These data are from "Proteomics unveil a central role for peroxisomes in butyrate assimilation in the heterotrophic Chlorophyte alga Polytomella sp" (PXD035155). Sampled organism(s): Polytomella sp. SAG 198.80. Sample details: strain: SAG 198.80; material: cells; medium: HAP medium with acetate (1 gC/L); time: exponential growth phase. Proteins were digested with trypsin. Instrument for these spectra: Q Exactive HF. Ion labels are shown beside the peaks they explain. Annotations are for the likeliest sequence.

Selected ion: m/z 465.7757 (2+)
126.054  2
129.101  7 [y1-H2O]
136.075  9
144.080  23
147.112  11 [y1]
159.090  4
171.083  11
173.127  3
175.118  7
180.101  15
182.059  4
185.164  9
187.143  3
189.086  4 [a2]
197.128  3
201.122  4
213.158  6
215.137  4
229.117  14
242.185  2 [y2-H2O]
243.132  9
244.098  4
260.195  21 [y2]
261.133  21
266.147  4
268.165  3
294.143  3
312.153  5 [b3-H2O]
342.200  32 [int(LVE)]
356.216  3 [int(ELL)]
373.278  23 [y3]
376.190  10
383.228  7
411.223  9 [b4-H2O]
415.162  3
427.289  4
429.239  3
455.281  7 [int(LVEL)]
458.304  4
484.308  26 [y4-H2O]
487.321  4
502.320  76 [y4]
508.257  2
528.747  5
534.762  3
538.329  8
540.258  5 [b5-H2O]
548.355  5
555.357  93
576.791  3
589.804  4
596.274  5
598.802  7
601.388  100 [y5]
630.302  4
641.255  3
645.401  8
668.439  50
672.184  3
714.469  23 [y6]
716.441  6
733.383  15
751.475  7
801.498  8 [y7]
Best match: ESLVELLK - near certain
Modified residues: none
Molecular formula: C42H75N9O14
Calculated monoisotopic mass: 929.5433 Da
Mass error: -7.0 ppm
Share of listed intensity explained: 46%
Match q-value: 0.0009
Measured neutral mass: 929.537 Da